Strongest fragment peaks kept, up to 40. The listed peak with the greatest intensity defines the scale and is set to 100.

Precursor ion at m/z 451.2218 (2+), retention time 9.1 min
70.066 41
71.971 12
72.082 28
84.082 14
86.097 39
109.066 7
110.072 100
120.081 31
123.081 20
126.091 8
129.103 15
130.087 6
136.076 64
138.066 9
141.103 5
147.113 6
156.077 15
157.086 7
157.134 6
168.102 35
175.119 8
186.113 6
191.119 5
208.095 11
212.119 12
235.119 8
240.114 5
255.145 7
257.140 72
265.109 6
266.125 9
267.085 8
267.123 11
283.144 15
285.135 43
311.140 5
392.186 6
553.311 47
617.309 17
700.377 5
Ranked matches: {"HFPM[+15.9949]TPR": "90%"}
Chemical formula: C40H60N12O10S | Theoretical neutral mass: 900.4276 Da | Explained intensity: 49% | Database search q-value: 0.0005 | Taxon: Nitrospira moscoviensis | Neutral mass: 900.429 Da | Stretches of unproven order: H1-F2, P3-P6
Labelled peaks:
P immonium 70.066
H immonium 110.072
F immonium 120.081
y1 175.119
y2-NH3 255.145
a2 257.140
b2-H2O 267.123
b2 285.135
y5-CH4SO 553.311
y5 617.309
y6-CH4SO 700.377

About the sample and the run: Organism of origin: Nitrospira moscoviensis. The sample: strain: M-1; genome: NZ_CP011801.1; material: cells; medium: NOB mineral salts medium with nitrite; setting: membrane bioreactor, steady state; extract: membrane protein fraction (DDM solubilised). Digestion protease: trypsin. Data were collected on Q Exactive.